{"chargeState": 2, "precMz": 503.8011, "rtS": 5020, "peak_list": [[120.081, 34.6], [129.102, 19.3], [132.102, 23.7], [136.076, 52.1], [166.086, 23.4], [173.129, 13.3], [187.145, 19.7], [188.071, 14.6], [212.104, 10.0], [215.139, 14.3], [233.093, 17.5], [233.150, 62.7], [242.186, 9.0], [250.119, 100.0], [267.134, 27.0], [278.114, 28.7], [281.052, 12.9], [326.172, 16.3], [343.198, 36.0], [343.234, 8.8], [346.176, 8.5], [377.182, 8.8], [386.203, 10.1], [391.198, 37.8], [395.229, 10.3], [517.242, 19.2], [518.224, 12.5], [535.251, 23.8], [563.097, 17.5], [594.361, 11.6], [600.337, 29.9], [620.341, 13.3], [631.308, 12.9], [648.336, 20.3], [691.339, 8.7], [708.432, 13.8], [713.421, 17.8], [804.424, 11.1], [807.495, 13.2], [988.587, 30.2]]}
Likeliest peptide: QAVSLLKTF (99%)
Matched intensity: 16%
Bonds covered: 6 of 8
Assignments: immonium F (120.081); y1+ (166.086); y2+ (267.134); b4+ (386.203); y3+ (395.229); b6-H2O+ (594.361); y6+ (708.432); y7+ (807.495)

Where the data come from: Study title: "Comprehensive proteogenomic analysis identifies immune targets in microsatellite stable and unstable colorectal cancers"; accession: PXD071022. This sample is of Homo sapiens origin. Experimental condition: material: primary tumor tissue (colon); clinical group: colorectal adenocarcinoma; extract: HLA class I peptides (W6/32 immunoprecipitation). Protease: none. Which instrument? Orbitrap Ascend.